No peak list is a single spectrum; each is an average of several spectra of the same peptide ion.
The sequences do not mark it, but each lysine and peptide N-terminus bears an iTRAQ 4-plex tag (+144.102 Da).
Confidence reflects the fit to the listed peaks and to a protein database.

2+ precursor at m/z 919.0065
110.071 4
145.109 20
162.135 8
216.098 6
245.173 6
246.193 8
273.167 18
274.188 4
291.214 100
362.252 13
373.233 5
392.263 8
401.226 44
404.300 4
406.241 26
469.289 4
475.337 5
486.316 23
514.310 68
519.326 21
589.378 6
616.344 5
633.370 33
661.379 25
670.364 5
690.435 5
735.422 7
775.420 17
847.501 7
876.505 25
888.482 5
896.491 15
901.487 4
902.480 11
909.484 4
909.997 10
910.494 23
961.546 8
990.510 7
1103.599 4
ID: QQIFNTNITNIDK [high, 99%]
Elemental formula: C75[13C]6H133N21[15N]2O25; Matched intensity: 77%; Cleavages seen: 12 of 12; Residues whose order the peaks leave open: none
Explained peaks:
145.109,tag ion
216.098,int NT
245.173,a(1)
273.167,b(1)
274.188,y(1)-17
291.214,y(1)
373.233,a(2)
401.226,b(2)
406.241,y(2)
486.316,a(3)
514.310,b(3)
519.326,y(3)
616.344,y(4)-17
633.370,y(4)
661.379,b(4)
775.420,b(5)
847.501,y(6)
909.997,prec-18^2
910.494,prec-17^2
961.546,y(7)
990.510,b(7)
1103.599,b(8)

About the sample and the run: The sample under study is from Plasmodium falciparum. The fragments were produced by HCD.